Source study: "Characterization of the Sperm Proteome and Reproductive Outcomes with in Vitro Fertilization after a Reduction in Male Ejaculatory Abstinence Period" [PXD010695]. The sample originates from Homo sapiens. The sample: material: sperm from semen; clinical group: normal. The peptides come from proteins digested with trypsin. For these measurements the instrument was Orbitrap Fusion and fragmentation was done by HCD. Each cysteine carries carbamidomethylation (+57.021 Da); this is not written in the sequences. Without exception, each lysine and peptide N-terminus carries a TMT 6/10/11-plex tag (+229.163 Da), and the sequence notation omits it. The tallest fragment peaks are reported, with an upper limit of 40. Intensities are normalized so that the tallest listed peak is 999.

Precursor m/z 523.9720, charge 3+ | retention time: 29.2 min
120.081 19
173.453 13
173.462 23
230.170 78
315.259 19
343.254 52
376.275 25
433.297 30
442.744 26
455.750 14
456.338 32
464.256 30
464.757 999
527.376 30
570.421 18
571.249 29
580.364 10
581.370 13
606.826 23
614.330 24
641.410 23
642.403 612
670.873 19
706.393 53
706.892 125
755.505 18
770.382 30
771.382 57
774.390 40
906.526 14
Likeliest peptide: LLADPTGAFGK, carrying a sodium ion in place of a proton (+21.982 Da) at an undetermined site
Match probability: 0.40
Also possible: none found
Ions assigned:
m/z 376.28: y1
m/z 433.30: y2
m/z 580.36: y3
m/z 906.53: y7
m/z 614.33: y10²⁺
m/z 343.25: b1
m/z 456.34: b2
m/z 527.38: b3
m/z 315.26: a1
m/z 120.08: imm F
m/z 230.17: cleaved tag